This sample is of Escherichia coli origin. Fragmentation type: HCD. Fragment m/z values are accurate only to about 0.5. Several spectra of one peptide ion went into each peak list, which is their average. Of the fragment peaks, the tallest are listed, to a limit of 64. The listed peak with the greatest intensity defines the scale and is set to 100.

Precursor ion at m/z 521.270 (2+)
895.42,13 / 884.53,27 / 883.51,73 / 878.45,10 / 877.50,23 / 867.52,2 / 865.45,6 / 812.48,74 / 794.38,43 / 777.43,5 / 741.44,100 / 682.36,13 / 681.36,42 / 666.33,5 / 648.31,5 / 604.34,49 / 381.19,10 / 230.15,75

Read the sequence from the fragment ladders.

The precursor appears at m/z 521.270 with charge 2+; its neutral mass is 1040.525 Da.

y ions read from the C-terminal end; the starting point is water plus a proton (19.018):
y? 604.34: +585.32 = a gap that this step does not resolve
y? 741.44: +137.10 = H
y? 812.48: +71.04 = A
y? 883.51: +71.03 = A
Final y -> MH+: 158.02 = possibly A + S, or G + T (order not shown)

b series, N-terminal end first, starting from the mass of a proton (1.007):
b? 230.15: +229.14 = possibly D + N, or K/Q + T (order not shown)
b? 681.36: +451.21 = a gap that this step does not resolve
b? 794.38: +113.02 = L/I
b? 895.42: +101.04 = T
Last b ion to whole peptide (MH+, less water): 128.10 = K/Q

Given the precursor mass, the b ion at 681.36 and the y ion at 604.34 break bonds that are 243.16 apart: possibly D + K/Q, or E + N, or G + W, or R + S (order not shown)

From these steps alone: <158.02>AAH<243.16>LT(K/Q). Mass does not tell L from I, so L stands for either.

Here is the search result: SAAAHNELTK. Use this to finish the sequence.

158.02: SA, 158.069 by calculation
243.16: NE, 243.086 by calculation
Whole peptide: calculated 1040.525 Da, measured 1040.525.

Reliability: 99%
Matched peaks:
230.15 → b3
604.34 → y5
681.36 → b7
682.36 → b7+i
741.44 → y6
777.43 → b8-NH3
794.38 → b8
812.48 → y7
865.45 → y8-H2O
867.52 → a9
877.50 → b9-H2O
883.51 → y8
884.53 → y8+i
895.42 → b9